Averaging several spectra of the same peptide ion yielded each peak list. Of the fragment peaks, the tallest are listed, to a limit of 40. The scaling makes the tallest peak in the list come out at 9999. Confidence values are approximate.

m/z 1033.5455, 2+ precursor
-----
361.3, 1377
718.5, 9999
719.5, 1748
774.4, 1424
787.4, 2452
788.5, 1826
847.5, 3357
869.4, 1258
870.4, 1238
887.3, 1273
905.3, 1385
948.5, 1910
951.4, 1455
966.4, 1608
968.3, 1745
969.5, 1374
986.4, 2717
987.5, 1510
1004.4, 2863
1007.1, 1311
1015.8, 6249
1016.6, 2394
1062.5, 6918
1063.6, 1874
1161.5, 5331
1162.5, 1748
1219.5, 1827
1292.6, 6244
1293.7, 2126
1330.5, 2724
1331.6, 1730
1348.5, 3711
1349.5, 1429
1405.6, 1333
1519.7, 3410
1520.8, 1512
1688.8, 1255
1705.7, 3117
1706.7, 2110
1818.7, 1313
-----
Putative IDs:
* ASSSTINLMVNTEPLFLTK (99%)
Calculated mass: 2065.0765 Da
Share of listed intensity explained: 76%
Bond coverage: 10 of 18
Order taken from the database: A1-I6, P14-F16, T18-K19
Interpreted peaks:
361.3  y3
718.5  y6
719.5  y6 isotope
774.4  b8
847.5  y7
887.3  b9-H2O
905.3  b9
948.5  y8
986.4  b10-H2O
987.5  b10-H2O isotope
1004.4  b10
1062.5  y9
1063.6  y9 isotope
1161.5  y10
1162.5  y10 isotope
1219.5  b12
1292.6  y11
1293.7  y11 isotope
1330.5  b13-H2O
1348.5  b13
1349.5  b13 isotope
1405.6  y12
1519.7  y13
1520.8  y13 isotope
1688.8  b16-NH3
1705.7  b16
1706.7  b16 isotope
1818.7  b17

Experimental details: The origin of the sample is Rattus norvegicus. Ion dissociation was performed by CID. MS2 resolution: low (0.5 m/z tolerance).